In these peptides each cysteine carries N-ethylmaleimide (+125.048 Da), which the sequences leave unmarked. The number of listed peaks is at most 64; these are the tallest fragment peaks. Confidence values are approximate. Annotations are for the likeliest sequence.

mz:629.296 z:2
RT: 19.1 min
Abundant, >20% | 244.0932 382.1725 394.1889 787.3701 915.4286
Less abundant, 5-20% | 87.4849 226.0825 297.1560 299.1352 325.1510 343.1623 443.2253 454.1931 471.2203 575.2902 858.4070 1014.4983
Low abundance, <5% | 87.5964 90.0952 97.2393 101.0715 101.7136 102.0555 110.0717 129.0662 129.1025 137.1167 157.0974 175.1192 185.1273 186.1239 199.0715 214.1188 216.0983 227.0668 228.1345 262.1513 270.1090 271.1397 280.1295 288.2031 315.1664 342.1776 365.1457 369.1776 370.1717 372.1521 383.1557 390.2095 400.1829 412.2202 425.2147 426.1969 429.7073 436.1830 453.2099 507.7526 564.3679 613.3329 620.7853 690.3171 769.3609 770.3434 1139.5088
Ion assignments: y1 = 175.1192 | y2 = 262.1513 | y3 = 390.2095 | y5 = 575.2902 | y6 = 690.3171 | y7 = 787.3701 | y7++ = 394.1889 | y8 = 858.4070 | y8++ = 429.7073 | y9 = 915.4286 | y10 = 1014.4983 | y10++ = 507.7526 | b2 = 244.0932 | b3 = 343.1623 | b4 = 400.1829 | b5 = 471.2203 | y7-H2O = 769.3609 | y7-NH3 = 770.3434 | b2-H2O = 226.0825 | b2-NH3 = 227.0668 | b3-H2O = 325.1510 | b4-H2O = 382.1725 | b4-NH3 = 383.1557 | b5-H2O = 453.2099 | b5-NH3 = 454.1931 | a1 = 102.0555 | a2 = 216.0983 | a3 = 315.1664 | a5 = 443.2253 | precursor-NH3++ = 620.7853 | int GA = 129.0662 | int VG-CO = 129.1025 | int VG = 157.0974 | int NV-CO = 186.1239 | int NV = 214.1188 | int VGA = 228.1345 | int PDG = 270.1090 | int NVG = 271.1397 | int NVGA = 342.1776 | Q immonium = 101.0715
Call: ENVGAPDGQQSR [secure]
Formula: C49H80N18O21; Theoretical neutral mass: 1256.5745 Da; Explained intensity: 83%; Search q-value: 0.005; Protein match: LD07162p (vig, Q9V426); Protein positions: 178-189; Neutral mass: 1256.577 Da

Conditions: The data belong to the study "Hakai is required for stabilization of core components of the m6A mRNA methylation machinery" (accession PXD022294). Sample source (organism): Drosophila melanogaster. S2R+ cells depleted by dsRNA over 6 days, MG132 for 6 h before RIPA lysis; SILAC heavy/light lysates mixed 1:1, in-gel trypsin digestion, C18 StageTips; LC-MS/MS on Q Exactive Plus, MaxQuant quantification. Protein cleavage by trypsin. Run on Q Exactive Plus, fragmented with HCD.